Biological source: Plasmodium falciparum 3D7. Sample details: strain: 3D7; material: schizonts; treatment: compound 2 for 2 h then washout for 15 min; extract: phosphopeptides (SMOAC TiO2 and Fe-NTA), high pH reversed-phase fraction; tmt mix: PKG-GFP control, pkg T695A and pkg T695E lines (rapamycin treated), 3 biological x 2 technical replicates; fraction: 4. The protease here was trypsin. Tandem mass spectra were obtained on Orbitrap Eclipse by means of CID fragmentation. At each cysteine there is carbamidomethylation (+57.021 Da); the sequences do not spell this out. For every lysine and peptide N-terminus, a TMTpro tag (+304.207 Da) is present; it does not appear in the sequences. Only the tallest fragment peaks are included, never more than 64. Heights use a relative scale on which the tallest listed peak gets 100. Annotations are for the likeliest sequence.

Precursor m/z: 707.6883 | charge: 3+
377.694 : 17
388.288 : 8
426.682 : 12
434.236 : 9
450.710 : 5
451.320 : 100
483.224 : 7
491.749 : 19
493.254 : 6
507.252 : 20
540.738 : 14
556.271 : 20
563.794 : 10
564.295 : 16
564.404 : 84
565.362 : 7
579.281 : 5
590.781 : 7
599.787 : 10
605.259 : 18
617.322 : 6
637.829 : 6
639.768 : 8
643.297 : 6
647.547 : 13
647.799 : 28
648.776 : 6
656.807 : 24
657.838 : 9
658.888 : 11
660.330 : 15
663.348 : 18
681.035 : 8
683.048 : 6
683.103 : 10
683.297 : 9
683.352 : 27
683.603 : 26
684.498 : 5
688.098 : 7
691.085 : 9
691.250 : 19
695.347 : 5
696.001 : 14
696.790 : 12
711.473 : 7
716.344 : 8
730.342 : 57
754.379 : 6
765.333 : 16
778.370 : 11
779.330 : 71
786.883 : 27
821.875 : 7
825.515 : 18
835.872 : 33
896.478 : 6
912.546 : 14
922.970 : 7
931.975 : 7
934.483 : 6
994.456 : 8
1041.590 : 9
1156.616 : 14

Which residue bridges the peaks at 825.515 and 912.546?
Gap: 87.031 | Match: serine (S) | Residue mass: 87.032

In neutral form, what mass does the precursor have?
With 1.00728 as the proton mass, (m/z − 1.00728) × 3 = 2120.043 Da.

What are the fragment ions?
451.32 = y1 +K, 564.40 = y2 +I, 711.47 = y3 +F, 825.52 = y4 +N, 912.55 = y5 +S, 1041.59 = y6 +E, 1156.62 = y7 +D, 426.68 = b4 2+, 483.22 = b5 2+ +I, 540.74 = b6 2+ +D, 605.26 = b7 2+ +E, 648.78 = b8 2+ +S, 779.33 = b10 2+ +NF, 835.87 = b11 2+ +I, 617.32 = b3-H3PO4, 754.38 = b4-H3PO4, 377.69 = b4-H3PO4 2+, 434.24 = b5-H3PO4 2+, 491.75 = b6-H3PO4 2+, 556.27 = b7-H3PO4 2+, 599.79 = b8-H3PO4 2+, 639.77 = b8-H2O 2+, 656.81 = b9-H3PO4 2+, 696.79 = b9-H2O 2+, 730.34 = b10-H3PO4 2+, 786.88 = b11-H3PO4 2+

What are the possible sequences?
S[+79.9663]NEHIDESNFIK
Chance of being right: 99%